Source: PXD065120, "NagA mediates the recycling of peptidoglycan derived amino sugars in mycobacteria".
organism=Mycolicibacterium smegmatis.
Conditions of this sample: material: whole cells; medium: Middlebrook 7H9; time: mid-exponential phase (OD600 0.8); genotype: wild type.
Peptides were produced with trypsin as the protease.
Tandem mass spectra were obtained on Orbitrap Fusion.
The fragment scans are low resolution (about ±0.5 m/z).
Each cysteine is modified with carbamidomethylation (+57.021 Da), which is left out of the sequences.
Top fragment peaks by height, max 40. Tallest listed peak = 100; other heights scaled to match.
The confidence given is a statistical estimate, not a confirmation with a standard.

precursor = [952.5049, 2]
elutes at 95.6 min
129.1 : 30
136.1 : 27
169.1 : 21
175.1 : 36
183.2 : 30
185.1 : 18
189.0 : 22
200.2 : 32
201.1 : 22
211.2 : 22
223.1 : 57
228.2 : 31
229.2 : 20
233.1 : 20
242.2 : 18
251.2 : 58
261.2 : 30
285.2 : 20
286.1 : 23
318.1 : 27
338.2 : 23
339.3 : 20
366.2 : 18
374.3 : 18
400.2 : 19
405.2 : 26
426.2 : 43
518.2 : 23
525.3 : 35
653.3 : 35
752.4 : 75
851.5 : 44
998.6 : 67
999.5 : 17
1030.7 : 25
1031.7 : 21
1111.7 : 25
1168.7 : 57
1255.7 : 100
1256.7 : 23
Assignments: 175.1 = y1, 426.2 = y4, 525.3 = y5, 653.3 = y6, 752.4 = y7, 851.5 = y8, 998.6 = y9, 1111.7 = y10, 1168.7 = y11, 1255.7 = y12, 251.2 = b2, 233.1 = b2-H2O, 518.2 = b5-H2O, 223.1 = a2, 136.1 = immonium Y, 999.5 = y9 M+1, 1256.7 = y12 M+1
Possible sequences:
#1 SYIDGLSGLFVVQVGHGR (confidence 0.99)
Modifications: none; Monoisotopic mass: 1902.9952 Da; Precursor mass error: +0.0 ppm; Share of listed intensity explained: 58%; Backbone bonds with an ion: 11 of 17; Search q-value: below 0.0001